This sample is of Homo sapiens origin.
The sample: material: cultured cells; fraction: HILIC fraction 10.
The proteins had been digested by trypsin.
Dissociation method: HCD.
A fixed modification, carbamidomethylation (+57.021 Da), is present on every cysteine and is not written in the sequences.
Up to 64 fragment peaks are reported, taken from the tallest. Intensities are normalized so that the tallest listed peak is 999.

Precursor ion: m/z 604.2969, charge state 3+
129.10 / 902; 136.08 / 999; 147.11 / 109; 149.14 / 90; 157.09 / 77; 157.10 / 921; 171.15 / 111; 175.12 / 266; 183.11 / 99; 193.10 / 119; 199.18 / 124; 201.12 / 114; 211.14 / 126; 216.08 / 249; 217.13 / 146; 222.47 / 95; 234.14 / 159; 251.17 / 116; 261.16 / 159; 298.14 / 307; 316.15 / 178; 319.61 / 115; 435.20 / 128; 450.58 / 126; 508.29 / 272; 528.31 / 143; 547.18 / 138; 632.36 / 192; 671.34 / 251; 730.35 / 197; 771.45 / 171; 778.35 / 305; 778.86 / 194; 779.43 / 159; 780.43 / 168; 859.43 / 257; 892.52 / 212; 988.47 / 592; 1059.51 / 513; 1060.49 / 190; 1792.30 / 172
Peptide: (+43.01)-LVPFDHAESTYGLYR - 99%
Elemental formula: C83H119N21O25
Theoretical neutral mass: 1809.8686 Da
Precursor mass error: +0.1 ppm
Share of listed intensity explained: 53%
From protein: 6-phosphogluconolactonase (PGLS, O95336)
Location: 82-96
Species: Homo sapiens
Fragment ions:
Imm-Y	136.08
b1	157.10
a1	129.10
y8	988.47
y9	1059.51
y13++	778.35
y4	508.29
y1	175.12
y7	859.43
y5	671.34